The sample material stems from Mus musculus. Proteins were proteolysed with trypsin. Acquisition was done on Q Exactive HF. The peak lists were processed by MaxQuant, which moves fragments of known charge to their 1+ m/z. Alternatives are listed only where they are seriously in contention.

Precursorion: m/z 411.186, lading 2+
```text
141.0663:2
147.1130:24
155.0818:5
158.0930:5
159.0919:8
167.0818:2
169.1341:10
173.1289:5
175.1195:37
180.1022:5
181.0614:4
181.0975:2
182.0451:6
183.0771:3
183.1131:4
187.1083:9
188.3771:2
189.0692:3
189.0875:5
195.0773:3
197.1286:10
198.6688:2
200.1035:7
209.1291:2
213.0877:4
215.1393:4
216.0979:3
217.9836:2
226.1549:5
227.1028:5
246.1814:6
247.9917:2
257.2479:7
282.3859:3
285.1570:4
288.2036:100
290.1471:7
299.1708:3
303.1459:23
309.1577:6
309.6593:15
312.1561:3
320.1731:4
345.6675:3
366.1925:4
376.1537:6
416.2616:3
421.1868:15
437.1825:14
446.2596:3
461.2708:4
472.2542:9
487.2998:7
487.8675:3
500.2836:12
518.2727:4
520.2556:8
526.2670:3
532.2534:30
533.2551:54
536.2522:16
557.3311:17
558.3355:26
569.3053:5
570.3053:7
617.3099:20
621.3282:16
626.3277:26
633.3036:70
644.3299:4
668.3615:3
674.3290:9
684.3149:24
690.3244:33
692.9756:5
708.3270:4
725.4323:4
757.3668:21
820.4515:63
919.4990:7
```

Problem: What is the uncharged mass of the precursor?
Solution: Taking the proton mass 1.00728 off the m/z and then multiplying by 2 gives 820.357 Da.

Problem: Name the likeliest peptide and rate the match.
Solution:
1. MGPVM(+15.99)DR | 85%
2. M(+15.99)GPVMDR | 15%
The site of the modification is ambiguous.

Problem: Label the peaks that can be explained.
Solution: 175.12 -> y1, 290.15 -> y2, 437.18 -> y3, 536.25 -> y4, 633.30 -> y5, 690.32 -> y6, 345.67 -> y6^2, 189.07 -> b2, 158.09 -> y1-NH3, 472.25 -> y4-CH4SO, 569.31 -> y5-CH4SO, 626.33 -> y6-CH4SO

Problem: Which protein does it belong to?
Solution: Heterogeneous nuclear ribonucleoprotein M (Hnrnpm, Q9D0E1), residues 543 to 549.